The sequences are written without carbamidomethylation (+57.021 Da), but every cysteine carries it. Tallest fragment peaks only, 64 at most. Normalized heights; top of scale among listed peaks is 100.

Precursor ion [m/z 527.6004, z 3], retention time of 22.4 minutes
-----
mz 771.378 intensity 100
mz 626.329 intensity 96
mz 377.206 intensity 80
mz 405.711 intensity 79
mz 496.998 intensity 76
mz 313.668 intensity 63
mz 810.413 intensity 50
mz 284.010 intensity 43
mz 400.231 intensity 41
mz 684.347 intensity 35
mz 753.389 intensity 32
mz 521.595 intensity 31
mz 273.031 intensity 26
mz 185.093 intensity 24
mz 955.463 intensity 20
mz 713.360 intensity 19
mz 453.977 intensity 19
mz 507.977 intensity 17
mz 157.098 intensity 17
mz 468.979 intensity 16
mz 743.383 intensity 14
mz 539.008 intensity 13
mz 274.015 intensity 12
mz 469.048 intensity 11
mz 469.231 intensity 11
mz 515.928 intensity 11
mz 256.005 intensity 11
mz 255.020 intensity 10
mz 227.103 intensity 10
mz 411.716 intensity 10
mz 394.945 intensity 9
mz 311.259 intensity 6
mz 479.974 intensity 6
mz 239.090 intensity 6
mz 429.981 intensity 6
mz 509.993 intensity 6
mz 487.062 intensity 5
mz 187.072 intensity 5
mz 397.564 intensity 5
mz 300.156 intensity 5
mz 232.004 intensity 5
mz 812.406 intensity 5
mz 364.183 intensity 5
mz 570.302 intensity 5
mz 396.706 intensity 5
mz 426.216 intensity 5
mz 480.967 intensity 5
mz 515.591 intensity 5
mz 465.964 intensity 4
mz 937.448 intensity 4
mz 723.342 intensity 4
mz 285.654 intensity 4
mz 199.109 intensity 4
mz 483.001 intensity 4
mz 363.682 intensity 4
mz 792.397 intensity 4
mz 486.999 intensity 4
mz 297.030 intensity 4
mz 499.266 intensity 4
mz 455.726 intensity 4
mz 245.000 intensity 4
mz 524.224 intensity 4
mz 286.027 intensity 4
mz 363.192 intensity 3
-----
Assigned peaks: int(SP-CO) = 157.098, int(SP) = 185.093, int(PE-CO) = 199.109, int(PE) = 227.103, b5^2 = 285.654, y6^2 = 313.668, y8-H2O^2 = 396.706, y4 = 400.231, y8^2 = 405.711, b10-H2O^2 = 469.231, b4 = 499.266, parent-H2O^3 = 521.595, b5 = 570.302, y6 = 626.329, b7 = 684.347, y7 = 713.360, a8 = 743.383, b8 = 771.378, y8-H2O = 792.397, y8 = 810.413, b10-H2O = 937.448, b10 = 955.463
Suggested sequence: RVENAGGSPSPEPAGR (prob. 90%)
Modified residues: none | Precursor mass error: +5.7 ppm | Explained intensity: 55% | From protein: Radical S-adenosyl methionine domain-containing protein 1, mitochondrial (RSAD1, Q9HA92) | Measured neutral mass: 1579.779 Da | Order not shown by the fragments: R1-N4, P11-E12, P13-R16

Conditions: Sample: Homo sapiens. Digestion: trypsin. Ions fragmented via HCD.